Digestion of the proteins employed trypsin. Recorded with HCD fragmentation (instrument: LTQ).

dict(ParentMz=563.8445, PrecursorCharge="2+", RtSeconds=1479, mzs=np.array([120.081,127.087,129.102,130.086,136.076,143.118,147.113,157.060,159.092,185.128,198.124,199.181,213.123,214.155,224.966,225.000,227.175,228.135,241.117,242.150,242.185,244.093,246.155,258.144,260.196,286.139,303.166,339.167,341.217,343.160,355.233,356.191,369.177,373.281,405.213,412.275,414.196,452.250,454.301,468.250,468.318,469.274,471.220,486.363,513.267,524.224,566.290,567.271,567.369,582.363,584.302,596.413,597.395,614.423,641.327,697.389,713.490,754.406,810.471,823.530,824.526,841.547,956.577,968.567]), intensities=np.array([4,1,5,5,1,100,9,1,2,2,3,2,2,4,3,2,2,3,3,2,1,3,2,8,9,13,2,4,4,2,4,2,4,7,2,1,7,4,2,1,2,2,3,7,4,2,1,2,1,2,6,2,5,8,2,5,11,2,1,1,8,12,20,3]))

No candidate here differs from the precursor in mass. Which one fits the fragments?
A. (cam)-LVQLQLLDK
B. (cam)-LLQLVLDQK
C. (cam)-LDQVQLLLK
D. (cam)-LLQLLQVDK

Answer C: (cam)-LDQVQLLLK. Matched b and y fragment ions: 2 for A, 2 for B, 13 for C and 2 for D.

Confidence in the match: strong, 85%
Labelled peaks: 129.102 = y_1-H2O; 130.086 = y_1-NH3; 143.118 = a_1; 147.113 = y_1; 199.181 = int LL-CO; 214.155 = int QL-CO; 227.175 = int LL; 228.135 = int QV; 242.150 = int QL; 242.185 = y_2-H2O; 244.093 = int DQ; 258.144 = a_2; 260.196 = y_2; 286.139 = b_2; 341.217 = int VQL; 343.160 = int DQV; 355.233 = int QLL; 356.191 = int QVQ; 373.281 = y_3; 414.196 = b_3; 454.301 = int VQLL; 468.318 = int QLLL; 469.274 = int QVQL; 471.220 = int DQVQ; 486.363 = y_4; 513.267 = b_4; 597.395 = y_5-NH3; 614.423 = y_5; 641.327 = b_5; 713.490 = y_6; 754.406 = b_6; 824.526 = y_7-NH3; 841.547 = y_7; 956.577 = y_8